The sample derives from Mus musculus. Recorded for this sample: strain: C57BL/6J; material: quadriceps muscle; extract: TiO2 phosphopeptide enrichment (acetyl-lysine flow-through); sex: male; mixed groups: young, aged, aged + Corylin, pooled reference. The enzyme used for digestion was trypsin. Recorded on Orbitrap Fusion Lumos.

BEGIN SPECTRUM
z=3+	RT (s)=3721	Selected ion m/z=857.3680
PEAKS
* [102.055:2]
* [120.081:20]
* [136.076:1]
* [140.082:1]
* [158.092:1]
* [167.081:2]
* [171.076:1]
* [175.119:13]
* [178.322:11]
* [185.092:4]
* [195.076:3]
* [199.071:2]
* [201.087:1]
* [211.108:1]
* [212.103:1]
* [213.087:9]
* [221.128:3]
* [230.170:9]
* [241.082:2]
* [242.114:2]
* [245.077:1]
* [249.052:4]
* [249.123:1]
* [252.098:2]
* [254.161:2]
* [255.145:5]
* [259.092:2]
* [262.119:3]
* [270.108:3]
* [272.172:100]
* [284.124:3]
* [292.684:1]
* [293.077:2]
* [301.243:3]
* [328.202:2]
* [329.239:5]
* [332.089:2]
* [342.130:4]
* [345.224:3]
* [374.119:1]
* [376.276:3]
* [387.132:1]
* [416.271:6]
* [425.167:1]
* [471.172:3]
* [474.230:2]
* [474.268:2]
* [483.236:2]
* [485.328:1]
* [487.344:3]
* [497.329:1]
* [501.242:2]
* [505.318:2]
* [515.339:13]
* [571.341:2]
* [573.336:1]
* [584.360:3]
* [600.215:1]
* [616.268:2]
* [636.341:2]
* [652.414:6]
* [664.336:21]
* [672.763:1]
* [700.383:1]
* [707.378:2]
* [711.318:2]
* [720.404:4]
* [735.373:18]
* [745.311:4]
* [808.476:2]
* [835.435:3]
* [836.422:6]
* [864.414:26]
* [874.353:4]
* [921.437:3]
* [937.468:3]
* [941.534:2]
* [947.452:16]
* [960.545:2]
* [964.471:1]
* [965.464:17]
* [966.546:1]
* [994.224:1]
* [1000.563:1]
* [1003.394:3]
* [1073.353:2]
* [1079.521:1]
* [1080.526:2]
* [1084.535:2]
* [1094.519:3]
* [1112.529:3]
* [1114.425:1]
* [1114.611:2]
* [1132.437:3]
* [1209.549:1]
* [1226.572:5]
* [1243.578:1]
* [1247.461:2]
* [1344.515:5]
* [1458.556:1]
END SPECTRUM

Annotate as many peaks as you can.
175.12 is y1 | 272.17 is y2 | 501.24 is y4 | 616.27 is y5 | 745.31 is y6 | 874.35 is y7 | 1003.39 is y8 | 1132.44 is y9 | 1247.46 is y10 | 1344.52 is y11 | 672.76 is y11(2+) | 1458.56 is y12 | 329.24 is b1 | 416.27 is b2 | 515.34 is b3 | 664.34 is b4 | 735.37 is b5 | 864.41 is b6 | 965.46 is b7 | 1112.53 is b8 | 1226.57 is b9 | 158.09 is y1-NH3 | 254.16 is y2-H2O | 255.15 is y2-NH3 | 483.24 is y4-H2O | 1114.43 is y9-H2O | 497.33 is b3-H2O | 947.45 is b7-H2O | 1094.52 is b8-H2O | 1209.55 is b9-NH3 | 301.24 is a1 | 487.34 is a3 | 636.34 is a4 | 707.38 is a5 | 836.42 is a6 | 937.47 is a7 | 1084.54 is a8 | 185.09 is internal-PD-CO | 201.09 is internal-AE | 212.10 is internal-NP | 213.09 is internal-PD | 221.13 is internal-TF-CO | 241.08 is internal-EE-H2O | 245.08 is internal-DE | 249.12 is internal-TF | 259.09 is internal-EE | 262.12 is internal-FN | 342.13 is internal-PDE | 374.12 is internal-DEE | 471.17 is internal-PDEE | 600.22 is internal-PDEEE | 102.06 is immonium E | 120.08 is immonium F | 230.17 is whole tag

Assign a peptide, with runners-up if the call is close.
(+229.16)-VSVC(+45.99)AETFNPDEEEEDNDPR (confidence 99%)
Probably mixed in: (+229.16)-DQGGYEDFVEGLR (2+), giving 345.22 is y3 | 474.27 is y4 | 573.34 is y5 | 720.40 is y6 | 835.44 is y7 | 964.47 is y8